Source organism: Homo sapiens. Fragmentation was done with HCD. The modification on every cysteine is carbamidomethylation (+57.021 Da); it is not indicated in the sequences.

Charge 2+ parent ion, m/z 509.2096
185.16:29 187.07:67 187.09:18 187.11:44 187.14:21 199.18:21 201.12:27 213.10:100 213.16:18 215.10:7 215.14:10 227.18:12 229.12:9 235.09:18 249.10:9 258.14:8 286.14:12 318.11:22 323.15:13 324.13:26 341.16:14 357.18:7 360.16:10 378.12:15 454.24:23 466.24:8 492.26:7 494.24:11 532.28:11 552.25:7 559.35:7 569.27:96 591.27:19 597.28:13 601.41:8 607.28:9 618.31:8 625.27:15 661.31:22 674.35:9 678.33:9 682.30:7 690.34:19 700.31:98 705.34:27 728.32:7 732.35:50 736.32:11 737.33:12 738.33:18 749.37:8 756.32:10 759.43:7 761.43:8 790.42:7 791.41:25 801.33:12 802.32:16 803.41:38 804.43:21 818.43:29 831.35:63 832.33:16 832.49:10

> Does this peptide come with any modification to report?
No, nothing to report.

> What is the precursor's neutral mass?
First m/z − 1.00728, then × 2: 1016.405 Da.

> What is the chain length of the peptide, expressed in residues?
9 residues long.

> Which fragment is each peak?
187.07 [b2], 213.10 [y2], 318.11 [b3], 323.15 [y3-H2O], 324.13 [y3-NH3], 341.16 [y3], 357.18 [internal-DLQ], 378.12 [internal-MMD], 454.24 [y4], 494.24 [internal-DLQH], 569.27 [y5], 682.30 [y6-H2O], 700.31 [y6], 831.35 [y7]

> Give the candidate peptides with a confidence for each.
GEMMDLQHG (prob. 99%)

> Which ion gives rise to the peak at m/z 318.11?
m/z 318.11 is assigned as b3, that is, the first 3 residues (GEM), charge 1+.

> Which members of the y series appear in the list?
y2, y3, y4, y5, y6 and y7.